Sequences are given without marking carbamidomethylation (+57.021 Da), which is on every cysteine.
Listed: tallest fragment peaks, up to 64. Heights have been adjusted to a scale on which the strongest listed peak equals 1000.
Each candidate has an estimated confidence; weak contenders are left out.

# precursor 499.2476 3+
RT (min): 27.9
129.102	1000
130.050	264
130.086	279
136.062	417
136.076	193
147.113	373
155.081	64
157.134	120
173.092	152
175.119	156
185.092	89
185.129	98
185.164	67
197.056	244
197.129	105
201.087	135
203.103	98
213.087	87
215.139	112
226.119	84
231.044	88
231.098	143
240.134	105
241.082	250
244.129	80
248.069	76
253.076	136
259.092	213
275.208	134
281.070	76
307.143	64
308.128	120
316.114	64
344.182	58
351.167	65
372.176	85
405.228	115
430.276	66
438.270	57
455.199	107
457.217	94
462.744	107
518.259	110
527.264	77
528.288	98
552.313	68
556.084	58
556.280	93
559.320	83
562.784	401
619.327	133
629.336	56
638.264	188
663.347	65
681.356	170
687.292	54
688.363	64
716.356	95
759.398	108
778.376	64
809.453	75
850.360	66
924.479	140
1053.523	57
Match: [Acetyl]-SELAEDKENYKK, 99%
Modified residues: acetylation on the N-terminus
Chemical formula: C64H102N16O25
Monoisotopic mass: 1494.7202 Da
Precursor mass error: +0.5 ppm
Intensity explained: 60%
Cleavages seen: 11 of 11
Organism: Homo sapiens
Measured neutral mass: 1494.721 Da
Stretches of unproven order: none
Matched peaks: y1 (147.113) | y2 (275.208) | y3 (438.270) | y4 (552.313) | y5 (681.356) | y6 (809.453) | y6++ (405.228) | y7 (924.479) | y7++ (462.744) | y8 (1053.523) | y8++ (527.264) | y9++ (562.784) | y10++ (619.327) | b1 (130.050) | b2 (259.092) | b3 (372.176) | y1-H2O (129.102) | y1-NH3 (130.086) | y5-H2O (663.347) | y8-H2O++ (518.259) | b2-H2O (241.082) | a2 (231.098) | a3 (344.182) | internal-LA-CO (157.134) | internal-AE-CO (173.092) | internal-LA (185.129) | internal-AE (201.087) | internal-DK (244.129) | internal-AED (316.114) | imm. Y (136.076)

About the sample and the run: The material is from Homo sapiens. Fragmentation type: HCD.